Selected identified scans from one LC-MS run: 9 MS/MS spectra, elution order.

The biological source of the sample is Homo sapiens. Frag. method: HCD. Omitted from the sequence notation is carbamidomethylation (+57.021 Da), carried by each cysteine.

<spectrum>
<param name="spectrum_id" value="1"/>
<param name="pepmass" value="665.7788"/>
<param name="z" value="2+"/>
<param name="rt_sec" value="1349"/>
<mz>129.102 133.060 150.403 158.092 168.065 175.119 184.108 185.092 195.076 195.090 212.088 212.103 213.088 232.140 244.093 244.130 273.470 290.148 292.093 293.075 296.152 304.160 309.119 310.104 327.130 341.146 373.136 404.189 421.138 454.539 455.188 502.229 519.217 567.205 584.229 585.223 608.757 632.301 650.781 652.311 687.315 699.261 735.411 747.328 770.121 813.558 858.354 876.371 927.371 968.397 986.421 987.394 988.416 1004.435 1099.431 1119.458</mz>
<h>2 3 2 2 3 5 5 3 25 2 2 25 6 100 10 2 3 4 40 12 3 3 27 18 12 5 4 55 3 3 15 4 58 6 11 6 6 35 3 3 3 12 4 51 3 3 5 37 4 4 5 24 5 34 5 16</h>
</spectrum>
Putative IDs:
  NPDQEDLDGDGR	0.99
Monoisotopic mass: 1329.5433 Da
Mass error: -0.2 ppm
Identified fragments: 175.119 = y1, 232.140 = y2, 404.189 = y4, 519.217 = y5, 632.301 = y6, 747.328 = y7, 876.371 = y8, 1004.435 = y9, 1119.458 = y10, 608.757 = y11²⁺, 212.103 = b2, 327.130 = b3, 455.188 = b4, 584.229 = b5, 699.261 = b6, 927.371 = b8, 158.092 = y1-NH3, 858.354 = y8-H2O, 986.421 = y9-H2O, 987.394 = y9-NH3, 195.076 = b2-NH3, 309.119 = b3-H2O, 310.104 = b3-NH3, 567.205 = b5-NH3, 184.108 = a2, 185.092 = int. PD-CO, 213.088 = int. PD, 244.093 = int. DQ, 341.146 = int. PDQ, 373.136 = int. DQE

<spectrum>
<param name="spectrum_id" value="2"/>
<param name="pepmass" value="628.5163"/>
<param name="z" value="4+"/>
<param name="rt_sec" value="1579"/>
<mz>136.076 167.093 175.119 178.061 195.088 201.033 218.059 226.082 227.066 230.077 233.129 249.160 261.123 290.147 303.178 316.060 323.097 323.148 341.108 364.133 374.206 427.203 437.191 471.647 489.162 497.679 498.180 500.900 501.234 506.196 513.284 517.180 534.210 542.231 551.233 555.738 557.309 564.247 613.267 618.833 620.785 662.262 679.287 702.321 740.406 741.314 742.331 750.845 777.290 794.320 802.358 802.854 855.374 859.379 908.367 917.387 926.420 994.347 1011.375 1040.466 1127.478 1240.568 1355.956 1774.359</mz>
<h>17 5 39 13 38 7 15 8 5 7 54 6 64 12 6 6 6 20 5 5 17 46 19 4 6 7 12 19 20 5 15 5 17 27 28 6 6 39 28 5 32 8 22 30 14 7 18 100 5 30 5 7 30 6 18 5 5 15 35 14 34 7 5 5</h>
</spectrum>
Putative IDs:
  HQNNQDNCPYISNANQADHDR	0.99
Monoisotopic mass: 2510.0378 Da
Mass error: -0.7 ppm
Identified fragments: 175.119 = y1, 290.147 = y2, 427.203 = y3, 542.231 = y4, 613.267 = y5, 741.314 = y6, 855.374 = y7, 926.420 = y8, 1040.466 = y9, 1127.478 = y10, 564.247 = y10²⁺, 1240.568 = y11, 620.785 = y11²⁺, 702.321 = y12²⁺, 750.845 = y13²⁺, 500.900 = y13³⁺, 1011.375 = b8, 506.196 = b8²⁺, 555.738 = y10-NH3²⁺, 742.331 = y13-NH3²⁺, 994.347 = b8-NH3, 497.679 = b8-NH3²⁺, 230.077 = int. DN, 233.129 = int. PY-CO, 261.123 = int. PY, 374.206 = int. PYI, 136.076 = immonium Y, 501.234 = y13³⁺ isotope

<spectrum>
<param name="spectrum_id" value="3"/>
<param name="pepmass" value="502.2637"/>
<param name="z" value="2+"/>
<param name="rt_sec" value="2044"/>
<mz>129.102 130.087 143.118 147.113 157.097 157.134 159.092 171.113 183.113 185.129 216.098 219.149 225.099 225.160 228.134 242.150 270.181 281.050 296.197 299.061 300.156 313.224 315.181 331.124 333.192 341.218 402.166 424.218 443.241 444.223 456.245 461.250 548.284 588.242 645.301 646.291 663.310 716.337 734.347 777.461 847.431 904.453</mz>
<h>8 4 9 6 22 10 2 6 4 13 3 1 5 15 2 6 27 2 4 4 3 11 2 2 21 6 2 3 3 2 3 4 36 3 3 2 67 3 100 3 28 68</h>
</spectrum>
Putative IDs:
  VGLADSQWK	0.99
Monoisotopic mass: 1002.5134 Da
Mass error: -0.6 ppm
Identified fragments: 147.113 = y1, 333.192 = y2, 461.250 = y3, 548.284 = y4, 663.310 = y5, 734.347 = y6, 847.431 = y7, 424.218 = y7²⁺, 904.453 = y8, 157.097 = b2, 270.181 = b3, 341.218 = b4, 456.245 = b5, 130.087 = y1-NH3, 315.181 = y2-H2O, 443.241 = y3-H2O, 444.223 = y3-NH3, 645.301 = y5-H2O, 716.337 = y6-H2O, 129.102 = a2, 313.224 = a4, 143.118 = int. GL-CO, 157.134 = int. LA-CO, 171.113 = int. GL, 185.129 = int. LA, 216.098 = int. SQ, 242.150 = int. GLA, 300.156 = int. LAD, 331.124 = int. DSQ, 159.092 = immonium W

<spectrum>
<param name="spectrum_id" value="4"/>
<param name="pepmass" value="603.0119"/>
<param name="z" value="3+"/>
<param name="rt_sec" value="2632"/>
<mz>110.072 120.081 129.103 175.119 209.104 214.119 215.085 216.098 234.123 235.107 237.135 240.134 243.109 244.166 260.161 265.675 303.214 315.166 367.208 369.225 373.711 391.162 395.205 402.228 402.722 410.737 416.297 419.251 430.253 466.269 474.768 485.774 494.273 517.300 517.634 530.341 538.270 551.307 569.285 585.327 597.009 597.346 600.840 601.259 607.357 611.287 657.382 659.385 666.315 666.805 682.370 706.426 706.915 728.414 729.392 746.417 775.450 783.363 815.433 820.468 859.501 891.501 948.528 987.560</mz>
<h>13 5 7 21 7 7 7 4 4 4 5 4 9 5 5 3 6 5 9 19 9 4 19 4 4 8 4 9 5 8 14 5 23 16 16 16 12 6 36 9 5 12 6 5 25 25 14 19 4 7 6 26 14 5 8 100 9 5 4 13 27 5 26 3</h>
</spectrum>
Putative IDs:
  SGLHVLVNQLSENLKR	0.99
Monoisotopic mass: 1806.0112 Da
Mass error: +1.5 ppm
Identified fragments: 175.119 = y1, 303.214 = y2, 416.297 = y3, 530.341 = y4, 265.675 = y4²⁺, 659.385 = y5, 746.417 = y6, 373.711 = y6²⁺, 859.501 = y7, 430.253 = y7²⁺, 987.560 = y8, 551.307 = y9²⁺, 600.840 = y10²⁺, 657.382 = y11²⁺, 706.915 = y12²⁺, 775.450 = y13²⁺, 517.300 = y13³⁺, 395.205 = b4, 494.273 = b5, 607.357 = b6, 706.426 = b7, 820.468 = b8, 410.737 = b8²⁺, 948.528 = b9, 474.768 = b9²⁺, 729.392 = y6-NH3, 485.774 = y8-NH3²⁺, 240.134 = b3-H2O, 402.228 = b8-NH3²⁺, 367.208 = a4, 597.009 = p-H2O³⁺, 214.119 = int. VN, 237.135 = int. HV, 243.109 = int. NQ, 110.072 = immonium H, 517.634 = y13³⁺ isotope

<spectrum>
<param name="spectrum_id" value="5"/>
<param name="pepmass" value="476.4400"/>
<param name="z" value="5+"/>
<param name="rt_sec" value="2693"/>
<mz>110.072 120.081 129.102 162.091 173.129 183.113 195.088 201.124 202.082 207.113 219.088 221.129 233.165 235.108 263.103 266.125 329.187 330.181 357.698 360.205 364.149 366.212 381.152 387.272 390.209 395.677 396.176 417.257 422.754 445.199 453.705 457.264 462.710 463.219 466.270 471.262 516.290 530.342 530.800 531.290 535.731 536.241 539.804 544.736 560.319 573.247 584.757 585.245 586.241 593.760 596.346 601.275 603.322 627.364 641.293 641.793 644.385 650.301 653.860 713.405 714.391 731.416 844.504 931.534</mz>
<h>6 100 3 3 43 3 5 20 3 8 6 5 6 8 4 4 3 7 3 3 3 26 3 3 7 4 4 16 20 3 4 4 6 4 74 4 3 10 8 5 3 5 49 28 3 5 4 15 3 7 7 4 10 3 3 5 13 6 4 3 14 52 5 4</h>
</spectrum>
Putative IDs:
  [Acetyl]-GHQDKDTTFDLFSISNINRK	0.90
Monoisotopic mass: 2377.1662 Da
Mass error: -1.1 ppm
Identified fragments: 417.257 = y3, 530.342 = y4, 644.385 = y5, 731.416 = y6, 366.212 = y6²⁺, 844.504 = y7, 422.754 = y7²⁺, 931.534 = y8, 466.270 = y8²⁺, 539.804 = y9²⁺, 360.205 = y9³⁺, 596.346 = y10²⁺, 653.860 = y11²⁺, 129.102 = y1-H2O, 627.364 = y5-NH3, 713.405 = y6-H2O, 714.391 = y6-NH3, 357.698 = y6-NH3²⁺, 457.264 = y8-H2O²⁺, 530.800 = y9-H2O²⁺, 531.290 = y9-NH3²⁺, 219.088 = b2-H2O, 585.245 = b10-H2O²⁺, 641.793 = b11-H2O²⁺, 173.129 = int. SI-CO, 183.113 = int. SI-H2O, 201.124 = int. SI, 202.082 = int. SN, 207.113 = int. FS-CO, 235.108 = int. FS, 263.103 = int. FD, 266.125 = int. HQ, 364.149 = int. TFD, 381.152 = int. HQD, 463.219 = int. DLFS, 110.072 = immonium H, 120.081 = immonium F

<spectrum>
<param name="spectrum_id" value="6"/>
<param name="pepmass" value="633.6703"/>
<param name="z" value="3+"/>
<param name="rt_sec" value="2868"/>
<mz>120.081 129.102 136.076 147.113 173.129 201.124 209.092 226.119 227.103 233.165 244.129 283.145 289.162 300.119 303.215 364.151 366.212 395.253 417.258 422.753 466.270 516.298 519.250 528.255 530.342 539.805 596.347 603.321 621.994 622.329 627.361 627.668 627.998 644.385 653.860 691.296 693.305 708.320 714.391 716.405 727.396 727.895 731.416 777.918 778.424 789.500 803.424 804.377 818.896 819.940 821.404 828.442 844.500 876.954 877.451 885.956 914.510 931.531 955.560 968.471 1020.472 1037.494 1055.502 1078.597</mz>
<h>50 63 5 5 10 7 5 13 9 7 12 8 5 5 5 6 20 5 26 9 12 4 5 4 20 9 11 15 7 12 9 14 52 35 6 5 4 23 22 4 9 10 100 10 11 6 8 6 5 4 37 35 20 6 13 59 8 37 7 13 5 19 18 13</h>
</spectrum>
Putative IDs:
  KDTTFDLFSISNINRK	0.99
Monoisotopic mass: 1897.9898 Da
Mass error: -0.4 ppm
Identified fragments: 147.113 = y1, 303.215 = y2, 417.258 = y3, 530.342 = y4, 644.385 = y5, 731.416 = y6, 366.212 = y6²⁺, 844.500 = y7, 422.753 = y7²⁺, 931.531 = y8, 466.270 = y8²⁺, 1078.597 = y9, 539.805 = y9²⁺, 596.347 = y10²⁺, 653.860 = y11²⁺, 727.396 = y12²⁺, 777.918 = y13²⁺, 828.442 = y14²⁺, 885.956 = y15²⁺, 244.129 = b2, 708.320 = b6, 821.404 = b7, 968.471 = b8, 1055.502 = b9, 528.255 = b9²⁺, 876.954 = b15²⁺, 129.102 = y1-H2O, 627.361 = y5-NH3, 714.391 = y6-NH3, 914.510 = y8-NH3, 226.119 = b2-H2O, 227.103 = b2-NH3, 691.296 = b6-NH3, 804.377 = b7-NH3, 1037.494 = b9-H2O, 519.250 = b9-H2O²⁺, 627.668 = p-H2O³⁺, 627.998 = p-NH3³⁺, 173.129 = int. SI-CO, 201.124 = int. SI, 364.151 = int. TFD, 120.081 = immonium F, 727.895 = y12²⁺ isotope, 778.424 = y13²⁺ isotope, 877.451 = b15²⁺ isotope

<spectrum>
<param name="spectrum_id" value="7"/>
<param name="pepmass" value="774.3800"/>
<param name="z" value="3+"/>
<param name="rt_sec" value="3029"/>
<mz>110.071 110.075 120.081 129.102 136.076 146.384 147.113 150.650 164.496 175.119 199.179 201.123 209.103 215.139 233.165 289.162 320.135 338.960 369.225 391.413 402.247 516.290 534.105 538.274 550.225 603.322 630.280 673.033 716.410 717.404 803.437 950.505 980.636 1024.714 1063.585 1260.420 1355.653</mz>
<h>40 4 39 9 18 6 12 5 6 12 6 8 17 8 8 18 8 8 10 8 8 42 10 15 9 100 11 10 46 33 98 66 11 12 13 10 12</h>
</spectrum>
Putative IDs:
  [Acetyl]-AGHQDKDTTFDLFSISNINR	0.90
Monoisotopic mass: 2320.1084 Da
Mass error: +4.2 ppm
Identified fragments: 175.119 = y1, 289.162 = y2, 402.247 = y3, 516.290 = y4, 603.322 = y5, 716.410 = y6, 803.437 = y7, 950.505 = y8, 1063.585 = y9, 201.123 = int. SI, 110.071 = immonium H, 120.081 = immonium F

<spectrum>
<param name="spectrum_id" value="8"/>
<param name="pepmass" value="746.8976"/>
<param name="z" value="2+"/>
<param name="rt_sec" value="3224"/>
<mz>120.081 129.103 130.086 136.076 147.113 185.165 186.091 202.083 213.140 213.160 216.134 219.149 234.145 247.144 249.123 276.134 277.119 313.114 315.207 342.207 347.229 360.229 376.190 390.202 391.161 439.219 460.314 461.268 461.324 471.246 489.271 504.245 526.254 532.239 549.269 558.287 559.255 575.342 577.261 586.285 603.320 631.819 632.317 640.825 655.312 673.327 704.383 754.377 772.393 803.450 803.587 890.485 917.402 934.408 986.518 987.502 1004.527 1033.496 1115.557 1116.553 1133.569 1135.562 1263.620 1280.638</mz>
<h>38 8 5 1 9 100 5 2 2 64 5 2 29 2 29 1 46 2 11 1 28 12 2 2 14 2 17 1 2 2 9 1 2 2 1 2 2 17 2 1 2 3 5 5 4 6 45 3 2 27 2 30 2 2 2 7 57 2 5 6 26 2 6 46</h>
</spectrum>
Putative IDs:
  LVFENSVEDILSK	0.99
Monoisotopic mass: 1491.7821 Da
Mass error: -1.0 ppm
Identified fragments: 147.113 = y1, 234.145 = y2, 347.229 = y3, 460.314 = y4, 575.342 = y5, 704.383 = y6, 803.450 = y7, 890.485 = y8, 1004.527 = y9, 1133.569 = y10, 1280.638 = y11, 640.825 = y11²⁺, 213.160 = b2, 360.229 = b3, 489.271 = b4, 603.320 = b5, 129.103 = y1-H2O, 130.086 = y1-NH3, 216.134 = y2-H2O, 986.518 = y9-H2O, 987.502 = y9-NH3, 1115.557 = y10-H2O, 1116.553 = y10-NH3, 558.287 = y10-H2O²⁺, 1263.620 = y11-NH3, 631.819 = y11-H2O²⁺, 586.285 = b5-NH3, 772.393 = b7-NH3, 185.165 = a2, 202.083 = int. NS, 219.149 = int. VF-CO, 247.144 = int. VF, 249.123 = int. FE-CO, 277.119 = int. FE, 391.161 = int. FEN, 471.246 = int. EDIL, 120.081 = immonium F

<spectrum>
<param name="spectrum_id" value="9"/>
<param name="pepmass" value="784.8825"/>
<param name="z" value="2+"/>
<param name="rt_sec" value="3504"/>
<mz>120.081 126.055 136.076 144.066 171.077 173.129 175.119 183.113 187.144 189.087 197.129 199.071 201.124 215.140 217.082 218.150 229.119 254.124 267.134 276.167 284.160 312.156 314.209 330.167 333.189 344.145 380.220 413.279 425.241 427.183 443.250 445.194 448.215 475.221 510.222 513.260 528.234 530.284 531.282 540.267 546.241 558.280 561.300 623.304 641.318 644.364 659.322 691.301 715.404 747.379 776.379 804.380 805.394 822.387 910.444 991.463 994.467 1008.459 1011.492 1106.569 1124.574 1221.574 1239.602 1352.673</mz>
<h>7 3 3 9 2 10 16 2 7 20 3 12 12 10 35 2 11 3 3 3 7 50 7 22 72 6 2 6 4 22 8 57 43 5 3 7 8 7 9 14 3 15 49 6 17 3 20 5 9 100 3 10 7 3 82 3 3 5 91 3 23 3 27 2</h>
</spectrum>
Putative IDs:
  DTLDLTYWIDGTR	0.99
Monoisotopic mass: 1567.7518 Da
Mass error: -0.9 ppm
Identified fragments: 175.119 = y1, 276.167 = y2, 333.189 = y3, 448.215 = y4, 561.300 = y5, 747.379 = y6, 910.444 = y7, 1011.492 = y8, 1124.574 = y9, 1239.602 = y10, 217.082 = b2, 330.167 = b3, 445.194 = b4, 558.280 = b5, 659.322 = b6, 822.387 = b7, 994.467 = y8-NH3, 1106.569 = y9-H2O, 199.071 = b2-H2O, 312.156 = b3-H2O, 427.183 = b4-H2O, 540.267 = b5-H2O, 641.318 = b6-H2O, 804.380 = b7-H2O, 189.087 = a2, 530.284 = a5, 187.144 = int. TL-CO, 197.129 = int. TL-H2O, 201.124 = int. LD-CO, 215.140 = int. TL, 229.119 = int. LD, 443.250 = int. TLDL, 136.076 = immonium Y